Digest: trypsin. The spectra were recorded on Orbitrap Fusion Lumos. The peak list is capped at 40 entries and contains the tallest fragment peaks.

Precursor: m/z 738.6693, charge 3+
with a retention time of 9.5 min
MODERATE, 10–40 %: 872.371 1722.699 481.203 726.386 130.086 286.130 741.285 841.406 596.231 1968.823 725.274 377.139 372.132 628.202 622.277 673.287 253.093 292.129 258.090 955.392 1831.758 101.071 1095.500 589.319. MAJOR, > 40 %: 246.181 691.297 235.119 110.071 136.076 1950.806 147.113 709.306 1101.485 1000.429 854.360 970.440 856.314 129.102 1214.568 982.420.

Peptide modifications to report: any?
Yes; carbamidomethylation on C3.

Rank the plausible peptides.
HPC(cam)NLSYQLMEDHDIDVK
Match confidence: confident

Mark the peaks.
Q immonium 101.071
H immonium 110.071
y1-H2O 129.102
y1-NH3 130.086
Y immonium 136.076
y1 147.113
b2 235.119
y2 246.181
DH internal 253.093
PC(cam) internal 258.090
YQ internal 292.129
PC(cam)N internal 372.132
b3-H2O 377.139
DHDI internal 481.203
y5 589.319
b5 622.277
b6-H2O 691.297
b6 709.306
y7 841.406
b7-H2O 854.360
b7 872.371
y8 970.440
b8-H2O 982.420
b8 1000.429
b9-H2O 1095.500
y9 1101.485
y10 1214.568
b14-H2O 1722.699
b16-H2O 1950.806
b16 1968.823

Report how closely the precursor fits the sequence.
Using the theoretical m/z of 738.6700, one obtains an error of -0.9 ppm.

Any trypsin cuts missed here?
Missed cleavages: none.

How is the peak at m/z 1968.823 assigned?
The peak at m/z 1968.823 belongs to b16, i.e. the first 16 residues (HPCNLSYQLMEDHDID), charge 1+.

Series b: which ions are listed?
b2, b5, b6, b7, b8 and b16.